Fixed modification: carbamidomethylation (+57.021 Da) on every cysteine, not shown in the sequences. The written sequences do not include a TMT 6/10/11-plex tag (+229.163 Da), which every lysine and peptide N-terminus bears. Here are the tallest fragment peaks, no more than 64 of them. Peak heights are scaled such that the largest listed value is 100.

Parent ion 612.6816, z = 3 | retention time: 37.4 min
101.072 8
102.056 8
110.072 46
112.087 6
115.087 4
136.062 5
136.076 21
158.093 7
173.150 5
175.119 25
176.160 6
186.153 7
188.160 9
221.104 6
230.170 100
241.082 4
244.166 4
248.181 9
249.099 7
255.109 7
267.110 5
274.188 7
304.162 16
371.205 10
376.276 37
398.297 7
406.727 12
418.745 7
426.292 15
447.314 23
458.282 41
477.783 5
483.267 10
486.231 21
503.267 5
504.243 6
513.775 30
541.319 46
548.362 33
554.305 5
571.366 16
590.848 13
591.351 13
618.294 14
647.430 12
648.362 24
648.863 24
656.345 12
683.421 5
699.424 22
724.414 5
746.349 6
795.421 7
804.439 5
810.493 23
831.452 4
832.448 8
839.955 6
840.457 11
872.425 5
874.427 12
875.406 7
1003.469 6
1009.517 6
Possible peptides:
- PVDDRVDYVTAK | 0.99
Modified residues: only the fixed ones
Theoretical neutral mass: 1835.0195 Da
Error: +1.9 ppm
Explained intensity: 55%
Bonds covered: 9 of 11
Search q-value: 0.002
Organism: Mus musculus
Peptide ends: one end was not made by the enzyme
Order not shown by the fragments: P1-V2, V6-D7
Ions assigned:
mz,ion
230.17,intact tag
541.32,b3
376.28,y1
548.36,y3
513.78,b7²⁺
648.86,y9²⁺ M+1
648.36,y9²⁺
810.49,y5
447.31,y2
136.08,imm Y
486.23,internal VDDR
426.29,b2
591.35,y8²⁺ M+1
590.85,y8²⁺
647.43,y4
656.35,b4
406.73,b5²⁺
371.21,internal DRV
398.30,a2
795.42,b5-NH3
1009.52,b7-NH3
112.09,imm R-NH3

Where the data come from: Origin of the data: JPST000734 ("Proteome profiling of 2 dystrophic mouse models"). Species of origin: Mus musculus. Proteins were proteolysed with trypsin. Recorded with HCD fragmentation (instrument: Q Exactive).